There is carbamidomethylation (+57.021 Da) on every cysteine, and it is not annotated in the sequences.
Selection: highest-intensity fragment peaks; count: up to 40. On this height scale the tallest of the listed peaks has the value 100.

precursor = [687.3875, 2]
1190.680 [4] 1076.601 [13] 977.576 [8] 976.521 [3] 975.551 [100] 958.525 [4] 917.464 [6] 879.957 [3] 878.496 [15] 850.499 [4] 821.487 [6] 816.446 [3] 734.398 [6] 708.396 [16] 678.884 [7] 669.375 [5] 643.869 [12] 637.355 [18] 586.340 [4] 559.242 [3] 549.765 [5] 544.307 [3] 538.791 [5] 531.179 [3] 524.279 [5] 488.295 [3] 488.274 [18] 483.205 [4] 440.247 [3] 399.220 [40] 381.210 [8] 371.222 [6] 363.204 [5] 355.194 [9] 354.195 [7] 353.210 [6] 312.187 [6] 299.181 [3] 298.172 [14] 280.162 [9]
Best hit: SPLTPGLAIYSVR, probability 99%
Calculated monoisotopic mass: 1372.7715 Da | Error: -8.0 ppm | Share of listed intensity explained: 75% | Bond coverage: 8 of 12 | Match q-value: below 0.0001
Assignments: {"y4": 524.279, "y5 +I": 637.355, "y6 +A": 708.396, "y7 +L": 821.487, "y8 +G": 878.496, "y9 +P": 975.551, "y9^2": 488.274, "y10 +T": 1076.601, "y12^2 +PL": 643.869, "b3 +SPL": 298.172, "b4 +T": 399.220, "b9": 850.499, "y9-17": 958.525, "y11-18^2": 586.340, "b3-18": 280.162, "b4-18": 381.210, "a4": 371.222, "precursor-17^2": 678.884, "int(PLT)": 312.187}

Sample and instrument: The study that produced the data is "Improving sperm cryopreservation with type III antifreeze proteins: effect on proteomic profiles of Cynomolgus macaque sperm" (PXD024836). The sample: organism: Macaca fascicularis; material: sperm. The proteins had been digested by trypsin. Instrument: timsTOF Pro.